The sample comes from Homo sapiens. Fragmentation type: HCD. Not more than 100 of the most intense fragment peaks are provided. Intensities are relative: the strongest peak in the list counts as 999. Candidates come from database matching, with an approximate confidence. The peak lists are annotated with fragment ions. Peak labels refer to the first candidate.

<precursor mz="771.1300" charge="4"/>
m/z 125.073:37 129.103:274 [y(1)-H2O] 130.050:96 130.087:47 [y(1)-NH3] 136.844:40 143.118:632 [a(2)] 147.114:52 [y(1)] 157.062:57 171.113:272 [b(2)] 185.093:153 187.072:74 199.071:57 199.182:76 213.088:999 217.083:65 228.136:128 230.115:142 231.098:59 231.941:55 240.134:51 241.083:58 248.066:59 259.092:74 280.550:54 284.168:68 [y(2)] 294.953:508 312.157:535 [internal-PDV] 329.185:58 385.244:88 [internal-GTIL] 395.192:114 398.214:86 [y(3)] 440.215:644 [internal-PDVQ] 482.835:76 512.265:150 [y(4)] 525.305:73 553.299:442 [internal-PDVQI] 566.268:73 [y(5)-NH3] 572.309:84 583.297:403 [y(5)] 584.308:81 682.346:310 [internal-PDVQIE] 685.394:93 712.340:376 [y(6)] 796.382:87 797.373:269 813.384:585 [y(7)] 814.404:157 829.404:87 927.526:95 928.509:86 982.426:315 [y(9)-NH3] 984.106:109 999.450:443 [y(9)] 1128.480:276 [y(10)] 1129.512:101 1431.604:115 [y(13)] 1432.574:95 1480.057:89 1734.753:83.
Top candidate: VAPDVQIEDGKGTILISSEEGETEANNHK at M+1 (about even); else VAPDVQ(deam)IEDGKGTILISSEEGETEANNHK (less likely)
Precursor neutral mass: 3080.491 Da (M+1 peak)